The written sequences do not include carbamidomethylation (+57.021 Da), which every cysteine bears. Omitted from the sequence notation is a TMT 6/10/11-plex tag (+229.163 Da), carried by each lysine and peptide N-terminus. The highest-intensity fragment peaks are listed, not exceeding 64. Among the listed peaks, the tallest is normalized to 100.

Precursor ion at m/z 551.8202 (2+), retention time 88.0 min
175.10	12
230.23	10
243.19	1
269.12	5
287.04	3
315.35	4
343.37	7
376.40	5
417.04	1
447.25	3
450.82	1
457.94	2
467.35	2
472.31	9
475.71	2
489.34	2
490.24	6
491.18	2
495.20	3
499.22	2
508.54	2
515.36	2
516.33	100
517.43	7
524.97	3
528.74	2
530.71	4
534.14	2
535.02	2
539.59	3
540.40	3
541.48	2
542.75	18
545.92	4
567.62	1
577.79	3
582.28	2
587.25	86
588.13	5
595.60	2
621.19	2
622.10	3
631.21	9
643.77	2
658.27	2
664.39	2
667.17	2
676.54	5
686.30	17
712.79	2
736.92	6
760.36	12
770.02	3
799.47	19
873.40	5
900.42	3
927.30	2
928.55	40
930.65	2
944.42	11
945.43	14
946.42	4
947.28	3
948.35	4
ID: IEDVLER
Reliability: confident
Runners-up: nothing close
Modified residues: only the fixed ones | Chemical formula: C45[13C]4H84N11[15N]O16 | Precursor error: +2.3 ppm | Matched intensity: 68% | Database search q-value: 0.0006 | Species: Paratrimastix pyriformis | Neutral mass: 1101.626 Da | Stretches of unproven order: none
What each peak is:
175.10	12 <y1>
230.23	10 <?>
243.19	1 <?>
269.12	5 <?>
287.04	3 <y2-NH3>
315.35	4 <a1>
343.37	7 <b1>
376.40	5 <?>
417.04	1 <?>
447.25	3 <?>
450.82	1 <?>
457.94	2 <?>
467.35	2 <?>
472.31	9 <b2>
475.71	2 <?>
489.34	2 <?>
490.24	6 <?>
491.18	2 <?>
495.20	3 <?>
499.22	2 <y4-NH3>
508.54	2 <?>
515.36	2 <?>
516.33	100 <y4>
517.43	7 <y4 isotope>
524.97	3 <?>
528.74	2 <?>
530.71	4 <?>
534.14	2 <?>
535.02	2 <?>
539.59	3 <?>
540.40	3 <?>
541.48	2 <?>
542.75	18 <p-H2O^2>
545.92	4 <?>
567.62	1 <?>
577.79	3 <?>
582.28	2 <?>
587.25	86 <b3>
588.13	5 <b3 isotope>
595.60	2 <?>
621.19	2 <?>
622.10	3 <?>
631.21	9 <y5>
643.77	2 <?>
658.27	2 <?>
664.39	2 <?>
667.17	2 <?>
676.54	5 <?>
686.30	17 <b4>
712.79	2 <?>
736.92	6 <?>
760.36	12 <y6>
770.02	3 <?>
799.47	19 <b5>
873.40	5 <?>
900.42	3 <?>
927.30	2 <?>
928.55	40 <b6>
930.65	2 <?>
944.42	11 <?>
945.43	14 <?>
946.42	4 <?>
947.28	3 <?>
948.35	4 <?>

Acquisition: The analysed material came from Paratrimastix pyriformis. Experimental condition: material: cells; tmt channels: differential centrifugation subcellular fractions (LOPIT). Digestion protease: trypsin. Acquisition: CID on Orbitrap Fusion. Low-resolution MS/MS; allow 0.5 m/z on fragment masses.